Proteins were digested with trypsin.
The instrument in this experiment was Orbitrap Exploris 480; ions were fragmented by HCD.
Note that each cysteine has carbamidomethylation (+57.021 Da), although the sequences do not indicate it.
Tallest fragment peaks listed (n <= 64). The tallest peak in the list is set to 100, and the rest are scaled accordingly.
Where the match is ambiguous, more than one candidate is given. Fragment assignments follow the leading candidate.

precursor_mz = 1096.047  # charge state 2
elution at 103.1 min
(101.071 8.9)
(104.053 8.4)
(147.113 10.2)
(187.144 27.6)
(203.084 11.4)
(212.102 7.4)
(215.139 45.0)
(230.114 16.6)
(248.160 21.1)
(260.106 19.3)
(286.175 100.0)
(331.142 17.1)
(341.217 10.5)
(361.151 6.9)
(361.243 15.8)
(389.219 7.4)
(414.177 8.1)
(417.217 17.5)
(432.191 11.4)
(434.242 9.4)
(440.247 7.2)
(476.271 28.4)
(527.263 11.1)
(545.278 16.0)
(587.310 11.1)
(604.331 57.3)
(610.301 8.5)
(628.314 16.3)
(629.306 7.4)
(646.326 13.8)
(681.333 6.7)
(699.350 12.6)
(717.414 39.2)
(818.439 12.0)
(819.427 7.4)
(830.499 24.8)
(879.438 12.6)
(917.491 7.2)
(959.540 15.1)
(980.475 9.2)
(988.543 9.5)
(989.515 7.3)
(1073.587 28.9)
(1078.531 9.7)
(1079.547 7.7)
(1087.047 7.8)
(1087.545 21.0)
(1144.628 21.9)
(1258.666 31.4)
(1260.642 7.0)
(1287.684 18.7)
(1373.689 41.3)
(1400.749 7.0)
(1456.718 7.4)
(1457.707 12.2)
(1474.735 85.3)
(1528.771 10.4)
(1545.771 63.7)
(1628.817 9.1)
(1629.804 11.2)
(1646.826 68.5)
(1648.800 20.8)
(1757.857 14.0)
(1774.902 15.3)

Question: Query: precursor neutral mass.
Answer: Result 2190.079 Da; calc: (m/z − 1.00728) × 2.

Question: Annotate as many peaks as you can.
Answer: y1 +K at 147.11, y2 +T at 248.16, y3 +L at 361.24, y4 +D at 476.27, y5 +Q at 604.33, y6 +I at 717.41, y7 +L at 830.50, y8 +E at 959.54, y9 +N at 1073.59, y10 +A at 1144.63, y11 +N at 1258.67, y12 +D at 1373.69, y13 +T at 1474.74, y14 +A at 1545.77, y15 +T at 1646.83, y16 +Q at 1774.90, b2 +TL at 215.14, b3 +A at 286.18, b4 +M at 417.22, b5 +Q at 545.28, b6 +T at 646.33, y5-NH3 at 587.31, y13-H2O at 1456.72, y13-NH3 at 1457.71, y15-H2O at 1628.82, y15-NH3 at 1629.80, y16-NH3 at 1757.86, y16-NH3++ at 879.44, y18-NH3++ at 980.48, b5-H2O at 527.26, b6-H2O at 628.31, b7-H2O at 699.35, a2 at 187.14, a4 at 389.22, prec-H2O++ at 1087.05, prec-NH3++ at 1087.55, int AM at 203.08, int QT-H2O at 212.10, int QT at 230.11, int MQ at 260.11, int AMQ at 331.14, int MQT at 361.15, int AMQT at 432.19, Imm-Q at 101.07, Imm-M at 104.05

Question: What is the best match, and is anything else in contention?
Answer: TLAMQTATDNANELIQDLTK
Reliability: very high, 99%

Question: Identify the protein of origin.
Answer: ATP synthase gamma chain (atpG, A0A6N2U4B6, Bacteroides intestinalis), residues 253 to 272.

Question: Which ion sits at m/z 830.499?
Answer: m/z 830.499 is labelled y7, which refers to the last 7 residues (LIQDLTK), charge 1+.

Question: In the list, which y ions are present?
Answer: y1, y2, y3, y4, y5, y6, y7, y8, y9, y10, y11, y12, y13, y14, y15 and y16.

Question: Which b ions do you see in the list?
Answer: b2, b3, b4, b5 and b6.